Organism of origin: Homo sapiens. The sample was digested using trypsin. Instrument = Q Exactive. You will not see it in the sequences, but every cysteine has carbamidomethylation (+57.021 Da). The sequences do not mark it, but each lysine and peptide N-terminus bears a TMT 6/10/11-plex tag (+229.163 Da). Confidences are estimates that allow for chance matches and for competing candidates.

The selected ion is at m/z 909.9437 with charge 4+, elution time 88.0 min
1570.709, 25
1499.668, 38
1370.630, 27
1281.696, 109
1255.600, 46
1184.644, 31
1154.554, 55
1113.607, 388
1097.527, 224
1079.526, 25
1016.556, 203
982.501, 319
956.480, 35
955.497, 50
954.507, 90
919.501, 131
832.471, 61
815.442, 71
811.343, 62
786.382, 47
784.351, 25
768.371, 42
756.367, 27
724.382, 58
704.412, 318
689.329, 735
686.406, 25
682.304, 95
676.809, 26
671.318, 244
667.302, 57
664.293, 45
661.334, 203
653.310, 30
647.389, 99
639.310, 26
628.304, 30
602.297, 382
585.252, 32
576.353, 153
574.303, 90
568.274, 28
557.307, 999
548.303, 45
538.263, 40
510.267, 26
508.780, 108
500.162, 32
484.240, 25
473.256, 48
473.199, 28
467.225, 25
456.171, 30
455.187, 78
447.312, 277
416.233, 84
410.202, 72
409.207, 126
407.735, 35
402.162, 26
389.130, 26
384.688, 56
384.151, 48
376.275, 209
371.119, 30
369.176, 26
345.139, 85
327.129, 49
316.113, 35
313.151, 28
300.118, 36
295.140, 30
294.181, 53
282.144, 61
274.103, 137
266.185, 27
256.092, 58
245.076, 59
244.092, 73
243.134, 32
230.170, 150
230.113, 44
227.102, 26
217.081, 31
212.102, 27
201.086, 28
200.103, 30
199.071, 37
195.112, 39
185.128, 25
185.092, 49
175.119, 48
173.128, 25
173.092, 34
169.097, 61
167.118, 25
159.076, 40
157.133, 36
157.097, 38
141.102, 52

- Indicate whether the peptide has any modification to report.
  Yes, the peptide carries deamidation on N9.

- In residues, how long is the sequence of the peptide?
  The peptide has 34 residues.

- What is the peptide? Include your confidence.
  GEGESPPVN(deam)GTDEAAGATGDAIEPAPPSQGAEAK
Posterior probability: 99%

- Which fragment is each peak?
  m/z 557.307: y9++
m/z 689.329: b5
m/z 1113.607: y9
m/z 602.297: b4
m/z 982.501: b8
m/z 704.412: y5
m/z 447.312: y2
m/z 671.318: b5-H2O
m/z 1097.527: b9
m/z 376.275: y1
m/z 1016.556: y8
m/z 661.334: a5
m/z 576.353: y3
m/z 230.170: whole tag
m/z 274.103: internal GES
m/z 919.501: y7
m/z 409.207: internal PPVN(deam)
m/z 1281.696: y11
m/z 508.780: y8++
m/z 647.389: y4
m/z 574.303: a4
m/z 954.507: a8
m/z 345.139: internal ATGD
m/z 416.233: b2
m/z 244.092: internal GDA
m/z 410.202: internal PPSQ
m/z 815.442: y6-NH3
m/z 832.471: y6
m/z 282.144: internal SPP
m/z 169.097: internal PA
m/z 245.076: internal DE
m/z 256.092: internal GES-H2O
m/z 1154.554: b10
m/z 294.181: internal PPV
m/z 141.102: internal PA-CO
m/z 185.092: internal SP
m/z 473.256: b3
m/z 786.382: b6
m/z 1255.600: b11
m/z 548.303: y9-H2O++
m/z 230.113: internal GAT
m/z 768.371: b6-H2O
m/z 538.263: internal PPSQGA
m/z 159.076: internal GT
m/z 195.112: internal PP
m/z 1499.668: b13
m/z 157.097: internal SP-CO
m/z 199.071: internal ES-H2O
m/z 157.133: internal AI-CO
m/z 316.113: internal EGE
m/z 407.735: y6-H2O++
m/z 173.092: internal AT
m/z 243.134: internal IE
m/z 585.252: internal PVN(deam)GTD
m/z 1184.644: y10
m/z 217.081: internal ES
m/z 200.103: internal AAG
m/z 295.140: internal PSQ-H2O
m/z 201.086: internal EA
m/z 313.151: internal PSQ
m/z 1370.630: b12
m/z 212.102: internal GAT-H2O
m/z 389.130: internal N(deam)GTD
m/z 369.176: internal PVN(deam)G
m/z 227.102: internal EP
m/z 1570.709: b14
m/z 167.118: internal PP-CO
m/z 686.406: y5-H2O
m/z 185.128: internal AI
m/z 467.225: internal PPSQG
m/z 1079.526: b9-H2O

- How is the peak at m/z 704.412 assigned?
  Ion y5 is the peak at m/z 704.412: the last 5 residues (GAEAK), charge 1+.